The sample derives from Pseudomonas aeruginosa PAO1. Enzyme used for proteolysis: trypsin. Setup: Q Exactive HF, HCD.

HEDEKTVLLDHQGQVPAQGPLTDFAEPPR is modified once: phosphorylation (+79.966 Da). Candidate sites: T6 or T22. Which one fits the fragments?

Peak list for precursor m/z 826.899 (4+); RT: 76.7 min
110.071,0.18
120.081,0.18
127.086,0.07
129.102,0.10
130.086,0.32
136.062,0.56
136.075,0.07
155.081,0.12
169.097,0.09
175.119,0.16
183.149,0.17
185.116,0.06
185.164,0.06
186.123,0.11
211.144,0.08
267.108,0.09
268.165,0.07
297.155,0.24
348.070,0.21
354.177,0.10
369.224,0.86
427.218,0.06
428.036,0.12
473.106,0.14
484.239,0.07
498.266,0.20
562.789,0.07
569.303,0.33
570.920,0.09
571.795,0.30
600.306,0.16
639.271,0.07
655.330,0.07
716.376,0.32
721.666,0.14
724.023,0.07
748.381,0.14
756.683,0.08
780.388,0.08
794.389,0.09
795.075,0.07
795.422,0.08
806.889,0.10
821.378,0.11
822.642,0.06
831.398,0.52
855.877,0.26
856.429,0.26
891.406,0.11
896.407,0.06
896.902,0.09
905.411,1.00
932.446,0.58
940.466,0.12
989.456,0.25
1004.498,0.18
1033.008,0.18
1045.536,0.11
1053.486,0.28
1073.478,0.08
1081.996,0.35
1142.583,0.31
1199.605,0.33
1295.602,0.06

The modification is located at T6, i.e. HEDEKT[Phospho]VLLDHQGQVPAQGPLTDFAEPPR. Supporting ion data: b15++ at 905.411, y8 at 932.446 and b19++ at 1081.996. Fit: T6, not T22.

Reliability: firm, 99%
Identified fragments: 110.071 = immonium H, 120.081 = immonium F, 127.086 = int. GP-CO, 155.081 = int. GP, 169.097 = int. PA, 175.119 = y1, 183.149 = int. PL-CO, 185.116 = y3++, 211.144 = int. PL, 267.108 = b2, 268.165 = int. VPA, 297.155 = int. PAQ, 354.177 = int. PAQG, 369.224 = y3, 427.218 = int. PLTD, 498.266 = y4, 562.789 = y10-H2O++, 569.303 = y5, 570.920 = b14+++, 571.795 = y10++, 600.306 = y11++, 639.271 = b5, 655.330 = y12-H2O++, 716.376 = y6, 721.666 = b19+++, 748.381 = y14++, 806.889 = b14-H3PO4++, 821.378 = b7-H3PO4, 822.642 = precursor-NH3++++, 831.398 = y7, 855.877 = b14++, 856.429 = b15-H3PO4++, 896.407 = b15-H2O++, 896.902 = b15-NH3++, 905.411 = b15++, 932.446 = y8, 940.466 = b17-H3PO4++, 989.456 = b17++, 1004.498 = b18-H3PO4++, 1033.008 = b19-H3PO4++, 1045.536 = y9, 1053.486 = b18++, 1073.478 = b19-NH3++, 1081.996 = b19++, 1142.583 = y10, 1199.605 = y11